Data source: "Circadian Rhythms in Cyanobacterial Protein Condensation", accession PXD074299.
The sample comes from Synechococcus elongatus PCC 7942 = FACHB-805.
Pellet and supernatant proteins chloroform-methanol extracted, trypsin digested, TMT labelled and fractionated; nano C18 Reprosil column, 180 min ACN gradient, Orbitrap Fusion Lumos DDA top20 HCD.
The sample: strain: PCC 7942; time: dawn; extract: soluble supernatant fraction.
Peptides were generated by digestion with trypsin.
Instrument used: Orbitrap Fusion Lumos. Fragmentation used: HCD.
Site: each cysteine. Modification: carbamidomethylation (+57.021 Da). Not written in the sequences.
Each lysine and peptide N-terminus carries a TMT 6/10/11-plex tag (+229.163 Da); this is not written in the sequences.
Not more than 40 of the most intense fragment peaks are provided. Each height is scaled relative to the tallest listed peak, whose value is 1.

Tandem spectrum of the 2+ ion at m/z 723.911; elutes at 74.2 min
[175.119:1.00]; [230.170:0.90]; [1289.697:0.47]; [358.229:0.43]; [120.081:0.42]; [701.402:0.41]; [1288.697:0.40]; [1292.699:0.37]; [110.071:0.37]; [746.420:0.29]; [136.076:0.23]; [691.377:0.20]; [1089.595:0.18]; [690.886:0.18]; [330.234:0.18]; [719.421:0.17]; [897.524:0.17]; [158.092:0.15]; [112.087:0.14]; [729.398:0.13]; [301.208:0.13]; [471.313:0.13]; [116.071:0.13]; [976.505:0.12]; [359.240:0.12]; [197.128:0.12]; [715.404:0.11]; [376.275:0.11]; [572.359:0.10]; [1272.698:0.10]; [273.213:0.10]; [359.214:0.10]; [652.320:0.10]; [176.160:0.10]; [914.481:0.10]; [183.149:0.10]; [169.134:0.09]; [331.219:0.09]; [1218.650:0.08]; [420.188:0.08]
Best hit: QLTEPVIFDR - very strong, 99%
Mods: only the fixed ones
Theoretical neutral mass: 1445.8081 Da
Explained intensity: 59%
Bonds covered: 6 of 9
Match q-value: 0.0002
Observed mass: 1445.807 Da
Annotated peaks: 112.087 imm R-NH3, 120.081 imm F, 158.092 y1-NH3, 169.134 internal PV-CO, 175.119 y1, 197.128 internal PV, 230.170 cleaved tag, 330.234 a1, 358.229 b1, 420.188 y3-NH3, 471.313 b2, 572.359 b3, 701.402 b4, 715.404 parent-NH3++, 729.398 y6-NH3, 746.420 y6, 897.524 b6, 976.505 y8, 1089.595 y9, 1272.698 b9